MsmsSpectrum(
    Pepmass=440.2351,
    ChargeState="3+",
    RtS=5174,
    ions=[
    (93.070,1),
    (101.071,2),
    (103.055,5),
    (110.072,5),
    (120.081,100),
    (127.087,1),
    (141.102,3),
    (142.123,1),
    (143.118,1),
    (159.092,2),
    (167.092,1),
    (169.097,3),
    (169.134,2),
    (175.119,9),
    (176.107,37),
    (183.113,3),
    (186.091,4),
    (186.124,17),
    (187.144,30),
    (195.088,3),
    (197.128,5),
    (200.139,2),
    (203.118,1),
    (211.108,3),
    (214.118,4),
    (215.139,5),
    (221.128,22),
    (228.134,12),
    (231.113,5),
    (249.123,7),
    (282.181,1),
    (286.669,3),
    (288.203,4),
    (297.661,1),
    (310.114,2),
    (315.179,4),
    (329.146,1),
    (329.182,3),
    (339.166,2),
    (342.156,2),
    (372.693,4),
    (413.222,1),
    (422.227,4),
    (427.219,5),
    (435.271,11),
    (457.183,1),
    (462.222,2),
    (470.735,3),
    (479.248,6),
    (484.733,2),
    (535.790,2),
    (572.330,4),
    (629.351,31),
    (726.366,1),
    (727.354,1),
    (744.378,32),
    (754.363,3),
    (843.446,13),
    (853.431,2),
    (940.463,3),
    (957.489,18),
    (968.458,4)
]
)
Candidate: FTINVDGHFLR (confidence 99%)
Chemical formula: C61H91N17O16 | Error: +0.4 ppm | Intensity explained: 81% | Source protein: Carboxylesterase 2b (ces2b, A0A8P4GEB0) | Position in protein: 307-317 | Measured neutral mass: 1317.683 Da | Residues whose order the peaks leave open: F1-T2
Fragment assignments:
mz,ion
175.119,y1
288.203,y2
435.271,y3
572.330,y4
286.669,y4²⁺
629.351,y5
315.179,y5²⁺
744.378,y6
372.693,y6²⁺
843.446,y7
422.227,y7²⁺
957.489,y8
479.248,y8²⁺
535.790,y9²⁺
249.123,b2
726.366,y6-H2O
727.354,y6-NH3
413.222,y7-H2O²⁺
940.463,y8-NH3
470.735,y8-NH3²⁺
231.113,b2-H2O
221.128,a2
167.092,int(GH-CO)
186.124,int(NV-CO)
187.144,int(TI-CO)
195.088,int(GH)
197.128,int(TI-H2O)
200.139,int(IN-CO)
214.118,int(NV)
215.139,int(TI)
228.134,int(IN)
310.114,int(DGH)
329.146,int(NVD)
329.182,int(TIN)
342.156,int(GHF)
457.183,int(DGHF)
110.072,immonium H
120.081,immonium F

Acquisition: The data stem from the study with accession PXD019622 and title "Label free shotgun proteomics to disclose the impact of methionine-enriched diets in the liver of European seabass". The sample material stems from Dicentrarchus labrax. Experimental condition: material: liver; time: 85 days of feeding. Proteolysis was carried out with trypsin. Instrument for these spectra: Q Exactive.